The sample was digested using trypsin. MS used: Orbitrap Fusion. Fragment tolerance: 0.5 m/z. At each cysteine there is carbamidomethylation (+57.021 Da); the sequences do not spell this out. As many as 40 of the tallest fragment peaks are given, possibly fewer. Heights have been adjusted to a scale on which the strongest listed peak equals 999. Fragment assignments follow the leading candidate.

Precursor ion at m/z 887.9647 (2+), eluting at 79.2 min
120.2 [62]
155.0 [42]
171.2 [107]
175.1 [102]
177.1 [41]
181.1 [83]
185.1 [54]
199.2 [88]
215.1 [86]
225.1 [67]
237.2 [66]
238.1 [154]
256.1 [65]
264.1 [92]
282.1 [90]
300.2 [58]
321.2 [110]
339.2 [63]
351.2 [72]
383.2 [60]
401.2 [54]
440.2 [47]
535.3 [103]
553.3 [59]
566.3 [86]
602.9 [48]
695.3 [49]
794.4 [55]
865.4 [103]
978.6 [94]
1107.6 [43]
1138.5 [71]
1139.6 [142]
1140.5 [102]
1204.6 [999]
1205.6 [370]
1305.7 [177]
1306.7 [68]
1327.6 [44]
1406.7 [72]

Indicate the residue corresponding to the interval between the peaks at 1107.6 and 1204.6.
It works out to 97.0, which fits proline (P) (residue mass 97.1).

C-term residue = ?
R, that is, arginine.

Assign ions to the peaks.
* 171.2 = b(2)
* 175.1 = y(1)
* 351.2 = b(4)-H2O
* 553.3 = b(6)-H2O
* 566.3 = y(4)
* 602.9 = y(10)++
* 695.3 = y(5)
* 794.4 = y(6)
* 865.4 = y(7)
* 978.6 = y(8)
* 1107.6 = y(9)
* 1204.6 = y(10)
* 1205.6 = y(10) iso1
* 1305.7 = y(11)
* 1306.7 = y(11) iso1
* 1406.7 = y(12)

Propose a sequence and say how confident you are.
LGPTTTPELAVEYVER - 99%

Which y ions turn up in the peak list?
y1, y4, y5, y6, y7, y8, y9, y10, y11 and y12.